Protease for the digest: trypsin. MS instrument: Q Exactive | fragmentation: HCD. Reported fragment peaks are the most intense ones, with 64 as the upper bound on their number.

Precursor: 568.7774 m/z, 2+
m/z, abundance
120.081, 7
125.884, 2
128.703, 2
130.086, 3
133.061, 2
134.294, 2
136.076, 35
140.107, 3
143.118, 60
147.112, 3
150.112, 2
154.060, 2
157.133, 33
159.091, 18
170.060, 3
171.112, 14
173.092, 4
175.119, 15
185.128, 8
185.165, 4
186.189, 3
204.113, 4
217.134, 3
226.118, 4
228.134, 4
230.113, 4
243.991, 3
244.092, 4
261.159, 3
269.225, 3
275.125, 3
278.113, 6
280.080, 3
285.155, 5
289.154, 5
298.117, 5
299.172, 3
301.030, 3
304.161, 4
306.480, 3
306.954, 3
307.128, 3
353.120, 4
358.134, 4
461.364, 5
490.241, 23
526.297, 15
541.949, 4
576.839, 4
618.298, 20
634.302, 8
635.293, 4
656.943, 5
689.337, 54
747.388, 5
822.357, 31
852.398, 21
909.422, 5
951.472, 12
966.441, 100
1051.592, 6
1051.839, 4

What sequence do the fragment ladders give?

Precursor: m/z 568.7774; charge: 2+; neutral mass: 1135.540 Da.

y series, reading in from the C-terminus, initial value water plus a proton (19.018):
y1 175.119: +156.101 = R
y2 304.161: +129.042 = E
y3 490.241: +186.080 = W
y4 618.298: +128.057 = Q
y5 689.337: +71.039 = A
y6 852.398: +163.061 = Y
y7 909.422: +57.024 = G
y8 966.441: +57.019 = G
The last y ion falls 170.11 short of MH+, which corresponds to a gap consistent with A + V, or G + L/I

The b series is read from the N-terminus and starts from a proton (1.007):
b2 171.112: +170.105 = a gap consistent with A + V, or G + L/I
b3 228.134: +57.022 = G
b4 285.155: +57.021 = G

That gives [gap 170.105]GGYAQWER; these steps do not settle the rest.

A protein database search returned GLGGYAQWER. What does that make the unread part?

170.105: GL, 170.106 by calculation
Its calculated mass is 1135.541 Da, and the precursor gives 1135.540.

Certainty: very strong, 99%
Fragment ions:
ion	m/z
imm(Y)	136.076
a2	143.118
imm(W)	159.091
b2	171.112
y1	175.119
b3	228.134
GGY internal	278.113
b4	285.155
y2	304.161
y3	490.241
y4	618.298
y5	689.337
y6	852.398
y7	909.422
y8	966.441